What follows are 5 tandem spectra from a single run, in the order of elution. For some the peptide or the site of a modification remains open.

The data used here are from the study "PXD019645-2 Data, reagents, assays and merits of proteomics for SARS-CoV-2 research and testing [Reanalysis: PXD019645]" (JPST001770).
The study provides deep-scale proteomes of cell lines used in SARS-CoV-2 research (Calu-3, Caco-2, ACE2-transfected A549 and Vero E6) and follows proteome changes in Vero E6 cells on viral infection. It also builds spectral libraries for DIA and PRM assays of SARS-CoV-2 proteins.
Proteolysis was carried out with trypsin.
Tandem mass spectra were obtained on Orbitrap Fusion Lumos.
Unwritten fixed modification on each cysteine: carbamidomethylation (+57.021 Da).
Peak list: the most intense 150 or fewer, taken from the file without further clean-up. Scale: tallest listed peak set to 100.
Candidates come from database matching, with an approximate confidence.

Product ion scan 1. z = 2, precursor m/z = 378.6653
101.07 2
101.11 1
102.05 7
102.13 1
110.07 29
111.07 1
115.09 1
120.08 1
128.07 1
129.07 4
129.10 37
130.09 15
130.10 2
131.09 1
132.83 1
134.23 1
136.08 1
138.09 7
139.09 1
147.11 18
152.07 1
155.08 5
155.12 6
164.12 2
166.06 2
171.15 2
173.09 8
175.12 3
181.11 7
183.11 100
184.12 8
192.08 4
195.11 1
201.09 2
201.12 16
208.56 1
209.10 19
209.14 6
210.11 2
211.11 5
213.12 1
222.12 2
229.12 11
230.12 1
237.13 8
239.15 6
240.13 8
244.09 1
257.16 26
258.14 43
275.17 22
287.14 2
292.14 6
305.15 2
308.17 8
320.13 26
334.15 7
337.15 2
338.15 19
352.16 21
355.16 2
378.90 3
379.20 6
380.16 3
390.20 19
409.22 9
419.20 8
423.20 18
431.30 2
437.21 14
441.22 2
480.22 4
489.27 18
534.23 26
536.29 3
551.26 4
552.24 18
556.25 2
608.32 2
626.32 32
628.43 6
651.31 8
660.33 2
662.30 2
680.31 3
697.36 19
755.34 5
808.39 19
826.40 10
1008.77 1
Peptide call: no peptide assigned
Measured neutral mass: 755.316 Da

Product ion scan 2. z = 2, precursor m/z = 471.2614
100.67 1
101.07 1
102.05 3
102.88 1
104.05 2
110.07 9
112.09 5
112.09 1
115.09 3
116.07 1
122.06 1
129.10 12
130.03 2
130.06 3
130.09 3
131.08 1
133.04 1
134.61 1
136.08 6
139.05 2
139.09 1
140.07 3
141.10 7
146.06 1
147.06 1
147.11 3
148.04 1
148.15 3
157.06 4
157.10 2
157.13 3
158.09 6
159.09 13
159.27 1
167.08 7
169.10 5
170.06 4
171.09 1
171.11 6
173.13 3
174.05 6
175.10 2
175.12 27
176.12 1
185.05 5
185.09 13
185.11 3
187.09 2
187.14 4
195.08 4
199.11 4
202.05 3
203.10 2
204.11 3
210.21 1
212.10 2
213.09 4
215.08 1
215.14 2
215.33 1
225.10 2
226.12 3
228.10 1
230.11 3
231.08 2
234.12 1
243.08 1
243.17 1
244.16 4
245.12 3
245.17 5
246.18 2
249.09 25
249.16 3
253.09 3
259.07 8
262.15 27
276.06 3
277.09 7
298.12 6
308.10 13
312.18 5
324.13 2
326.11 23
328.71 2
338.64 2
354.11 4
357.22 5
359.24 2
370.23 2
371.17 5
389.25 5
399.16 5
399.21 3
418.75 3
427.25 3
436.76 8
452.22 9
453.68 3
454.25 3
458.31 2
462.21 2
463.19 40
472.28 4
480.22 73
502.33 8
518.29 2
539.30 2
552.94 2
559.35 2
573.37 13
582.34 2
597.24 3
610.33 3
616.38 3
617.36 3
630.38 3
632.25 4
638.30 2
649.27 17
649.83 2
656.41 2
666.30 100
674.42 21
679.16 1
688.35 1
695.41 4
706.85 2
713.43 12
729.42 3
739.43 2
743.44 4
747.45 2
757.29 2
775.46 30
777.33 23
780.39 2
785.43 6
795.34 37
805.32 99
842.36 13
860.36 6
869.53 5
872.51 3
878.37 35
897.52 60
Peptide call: none found
Measured neutral mass: 940.508 Da

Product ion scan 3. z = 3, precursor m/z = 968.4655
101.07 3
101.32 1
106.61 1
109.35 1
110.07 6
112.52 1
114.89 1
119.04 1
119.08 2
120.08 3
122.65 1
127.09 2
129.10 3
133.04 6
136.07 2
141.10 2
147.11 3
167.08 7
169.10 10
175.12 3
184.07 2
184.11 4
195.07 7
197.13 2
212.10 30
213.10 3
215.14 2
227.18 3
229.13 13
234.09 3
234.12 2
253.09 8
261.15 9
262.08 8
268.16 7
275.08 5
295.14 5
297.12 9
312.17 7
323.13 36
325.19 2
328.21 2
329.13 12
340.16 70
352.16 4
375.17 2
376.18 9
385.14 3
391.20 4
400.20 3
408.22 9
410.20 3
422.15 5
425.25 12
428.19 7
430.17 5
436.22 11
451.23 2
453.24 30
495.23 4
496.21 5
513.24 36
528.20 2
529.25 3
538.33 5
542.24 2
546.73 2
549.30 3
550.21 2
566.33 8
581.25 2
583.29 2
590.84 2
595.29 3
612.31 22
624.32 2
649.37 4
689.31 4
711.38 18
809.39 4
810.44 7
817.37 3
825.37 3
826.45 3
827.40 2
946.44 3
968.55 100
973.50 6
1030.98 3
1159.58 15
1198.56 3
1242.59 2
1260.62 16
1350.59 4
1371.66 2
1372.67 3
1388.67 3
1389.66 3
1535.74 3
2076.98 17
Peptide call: no reliable match
Measured neutral mass: 2902.375 Da

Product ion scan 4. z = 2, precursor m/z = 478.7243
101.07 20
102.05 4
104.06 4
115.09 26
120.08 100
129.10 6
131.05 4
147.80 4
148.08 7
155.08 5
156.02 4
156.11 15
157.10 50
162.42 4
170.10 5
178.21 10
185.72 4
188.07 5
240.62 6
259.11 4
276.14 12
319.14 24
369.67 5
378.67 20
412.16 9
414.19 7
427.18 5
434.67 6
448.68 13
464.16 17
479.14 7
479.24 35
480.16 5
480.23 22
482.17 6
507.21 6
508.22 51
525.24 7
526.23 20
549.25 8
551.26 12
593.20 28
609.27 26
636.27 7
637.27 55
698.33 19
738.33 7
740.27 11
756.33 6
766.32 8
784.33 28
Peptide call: no reliable match
Measured neutral mass: 955.434 Da

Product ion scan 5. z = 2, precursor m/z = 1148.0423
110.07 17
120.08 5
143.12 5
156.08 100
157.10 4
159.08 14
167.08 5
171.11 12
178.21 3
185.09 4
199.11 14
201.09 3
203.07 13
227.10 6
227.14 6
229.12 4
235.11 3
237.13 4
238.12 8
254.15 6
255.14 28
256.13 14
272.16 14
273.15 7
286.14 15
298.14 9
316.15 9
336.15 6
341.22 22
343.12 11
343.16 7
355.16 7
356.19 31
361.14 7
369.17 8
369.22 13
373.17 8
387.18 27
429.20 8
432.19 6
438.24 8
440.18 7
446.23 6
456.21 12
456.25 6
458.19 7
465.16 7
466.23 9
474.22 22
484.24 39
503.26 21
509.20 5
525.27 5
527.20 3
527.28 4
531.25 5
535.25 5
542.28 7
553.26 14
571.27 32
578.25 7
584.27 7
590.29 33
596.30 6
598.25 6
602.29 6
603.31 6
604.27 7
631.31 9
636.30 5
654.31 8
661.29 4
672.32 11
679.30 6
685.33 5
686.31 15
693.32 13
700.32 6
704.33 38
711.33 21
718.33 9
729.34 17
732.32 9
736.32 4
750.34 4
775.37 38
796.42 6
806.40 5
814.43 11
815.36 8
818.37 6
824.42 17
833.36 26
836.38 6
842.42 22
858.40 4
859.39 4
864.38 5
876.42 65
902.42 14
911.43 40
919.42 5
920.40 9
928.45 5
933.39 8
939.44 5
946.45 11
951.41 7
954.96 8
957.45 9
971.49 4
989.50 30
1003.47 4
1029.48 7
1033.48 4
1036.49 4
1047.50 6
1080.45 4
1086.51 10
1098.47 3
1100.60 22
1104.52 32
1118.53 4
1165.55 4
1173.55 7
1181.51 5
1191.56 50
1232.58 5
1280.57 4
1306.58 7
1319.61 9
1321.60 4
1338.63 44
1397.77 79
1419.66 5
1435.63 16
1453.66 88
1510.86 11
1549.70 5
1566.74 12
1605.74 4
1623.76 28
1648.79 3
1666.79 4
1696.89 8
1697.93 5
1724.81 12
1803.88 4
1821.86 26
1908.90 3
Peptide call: no reliable match
Measured neutral mass: 2294.070 Da